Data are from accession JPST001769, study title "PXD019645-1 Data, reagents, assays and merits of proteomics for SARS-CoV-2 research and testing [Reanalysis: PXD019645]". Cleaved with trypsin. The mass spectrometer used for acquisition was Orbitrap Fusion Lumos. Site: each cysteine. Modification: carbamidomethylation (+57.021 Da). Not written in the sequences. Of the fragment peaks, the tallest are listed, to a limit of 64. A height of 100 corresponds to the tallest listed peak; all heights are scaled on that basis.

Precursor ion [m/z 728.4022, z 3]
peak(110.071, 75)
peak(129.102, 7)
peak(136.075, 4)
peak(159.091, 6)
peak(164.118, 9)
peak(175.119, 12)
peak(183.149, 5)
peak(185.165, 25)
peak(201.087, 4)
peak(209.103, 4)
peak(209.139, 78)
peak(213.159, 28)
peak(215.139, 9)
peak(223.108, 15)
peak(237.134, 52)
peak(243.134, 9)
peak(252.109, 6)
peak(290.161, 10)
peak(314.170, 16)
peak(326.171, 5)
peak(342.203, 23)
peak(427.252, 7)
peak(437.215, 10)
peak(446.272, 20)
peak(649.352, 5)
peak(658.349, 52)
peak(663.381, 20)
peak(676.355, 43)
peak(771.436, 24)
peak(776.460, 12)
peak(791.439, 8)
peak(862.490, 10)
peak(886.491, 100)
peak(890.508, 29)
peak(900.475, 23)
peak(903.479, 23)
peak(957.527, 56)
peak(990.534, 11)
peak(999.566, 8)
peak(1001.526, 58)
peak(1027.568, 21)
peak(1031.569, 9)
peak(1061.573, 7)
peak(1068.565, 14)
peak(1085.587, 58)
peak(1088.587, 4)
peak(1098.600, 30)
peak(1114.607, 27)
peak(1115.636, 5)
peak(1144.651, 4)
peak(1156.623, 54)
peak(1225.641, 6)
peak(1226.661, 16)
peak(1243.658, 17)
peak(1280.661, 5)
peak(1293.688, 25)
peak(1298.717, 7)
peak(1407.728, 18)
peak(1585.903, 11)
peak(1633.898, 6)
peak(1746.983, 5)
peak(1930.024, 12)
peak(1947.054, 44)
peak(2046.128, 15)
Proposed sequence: HVAELLINHAQAPIPAWFR (99%)
Formula: C103H155N29O24 | Calculated monoisotopic mass: 2182.1800 Da | Explained intensity: 66% | Cleavages seen: 13 of 18 | Neutral mass: 2182.185 Da | Stretches of unproven order: A3-E4, P13-I14, P15-F18
Fragment matches: 175.119 y1, 676.355 y5, 886.491 y7, 957.527 y8, 1085.587 y9, 1156.623 y10, 1293.688 y11, 1407.728 y12, 1633.898 y14, 1746.983 y15, 1947.054 y17, 2046.128 y18, 237.134 b2, 437.215 b4, 663.381 b6, 776.460 b7, 890.508 b8, 1027.568 b9, 1098.600 b10, 1226.661 b11, 649.352 b12²⁺, 1068.565 y9-NH3, 1930.024 y17-NH3, 1280.661 b12-NH3, 209.139 a2, 999.566 a9, 201.087 AE internal, 209.103 HA internal, 215.139 EL-CO internal, 243.134 EL internal, 252.109 NH internal, 314.170 AEL internal, 427.252 AELL internal, 110.071 immonium H, 159.091 immonium W